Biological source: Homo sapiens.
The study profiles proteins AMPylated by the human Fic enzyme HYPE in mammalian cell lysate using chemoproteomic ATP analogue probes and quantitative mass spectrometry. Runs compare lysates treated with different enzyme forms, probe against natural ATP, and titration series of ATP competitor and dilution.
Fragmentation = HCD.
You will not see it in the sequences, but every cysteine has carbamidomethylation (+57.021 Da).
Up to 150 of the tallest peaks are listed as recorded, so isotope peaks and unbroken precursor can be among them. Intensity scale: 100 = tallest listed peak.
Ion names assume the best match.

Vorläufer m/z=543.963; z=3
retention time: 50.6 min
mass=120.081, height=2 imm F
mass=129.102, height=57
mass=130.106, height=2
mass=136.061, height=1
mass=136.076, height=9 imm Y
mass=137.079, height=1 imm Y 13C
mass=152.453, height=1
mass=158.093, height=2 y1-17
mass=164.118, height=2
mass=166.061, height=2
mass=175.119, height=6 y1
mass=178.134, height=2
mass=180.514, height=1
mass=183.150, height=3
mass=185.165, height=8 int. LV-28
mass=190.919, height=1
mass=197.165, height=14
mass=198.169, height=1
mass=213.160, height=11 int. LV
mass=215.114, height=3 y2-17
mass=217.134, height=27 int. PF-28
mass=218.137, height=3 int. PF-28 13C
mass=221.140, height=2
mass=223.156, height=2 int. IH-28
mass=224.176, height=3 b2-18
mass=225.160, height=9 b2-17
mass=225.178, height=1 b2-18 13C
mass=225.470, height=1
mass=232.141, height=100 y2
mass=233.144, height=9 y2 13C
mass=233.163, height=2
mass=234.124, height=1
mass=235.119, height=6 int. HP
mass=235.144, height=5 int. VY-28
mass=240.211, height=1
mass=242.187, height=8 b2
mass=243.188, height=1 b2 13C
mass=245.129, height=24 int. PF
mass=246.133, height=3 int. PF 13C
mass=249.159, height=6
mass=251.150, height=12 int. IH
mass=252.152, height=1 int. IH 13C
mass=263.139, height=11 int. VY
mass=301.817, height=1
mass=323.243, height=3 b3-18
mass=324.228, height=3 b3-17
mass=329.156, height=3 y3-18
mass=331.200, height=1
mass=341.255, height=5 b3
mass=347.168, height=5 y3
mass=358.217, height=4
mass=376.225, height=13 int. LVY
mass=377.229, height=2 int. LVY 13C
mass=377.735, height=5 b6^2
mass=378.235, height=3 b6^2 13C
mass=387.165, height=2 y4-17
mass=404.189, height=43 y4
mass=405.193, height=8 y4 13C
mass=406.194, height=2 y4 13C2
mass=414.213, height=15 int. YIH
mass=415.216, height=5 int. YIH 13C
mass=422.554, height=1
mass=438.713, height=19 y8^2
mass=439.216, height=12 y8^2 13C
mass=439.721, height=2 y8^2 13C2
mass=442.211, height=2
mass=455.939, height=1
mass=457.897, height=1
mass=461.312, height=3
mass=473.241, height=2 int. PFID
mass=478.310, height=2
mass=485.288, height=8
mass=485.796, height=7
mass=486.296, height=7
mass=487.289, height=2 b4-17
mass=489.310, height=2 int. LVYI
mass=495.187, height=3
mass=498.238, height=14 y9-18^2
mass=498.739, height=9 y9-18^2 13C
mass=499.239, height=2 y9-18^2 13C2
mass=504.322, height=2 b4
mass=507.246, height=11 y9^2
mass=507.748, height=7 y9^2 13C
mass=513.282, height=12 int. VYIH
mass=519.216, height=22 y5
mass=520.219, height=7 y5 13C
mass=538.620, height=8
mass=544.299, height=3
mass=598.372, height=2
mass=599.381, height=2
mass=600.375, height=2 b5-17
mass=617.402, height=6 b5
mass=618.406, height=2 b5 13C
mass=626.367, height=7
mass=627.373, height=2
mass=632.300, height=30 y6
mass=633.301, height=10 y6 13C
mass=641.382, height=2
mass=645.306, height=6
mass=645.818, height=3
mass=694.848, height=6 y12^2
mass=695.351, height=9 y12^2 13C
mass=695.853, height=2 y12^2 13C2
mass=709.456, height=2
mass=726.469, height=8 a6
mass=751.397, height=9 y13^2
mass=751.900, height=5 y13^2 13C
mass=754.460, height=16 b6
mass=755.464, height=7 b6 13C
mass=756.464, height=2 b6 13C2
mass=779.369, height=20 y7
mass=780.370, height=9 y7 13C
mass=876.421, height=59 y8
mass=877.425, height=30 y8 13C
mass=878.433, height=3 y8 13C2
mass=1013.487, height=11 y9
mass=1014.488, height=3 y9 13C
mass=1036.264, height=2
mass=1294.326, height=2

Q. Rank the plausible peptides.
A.
1. KLVYIHPFIDGN(+0.98)GR (prob. 99%)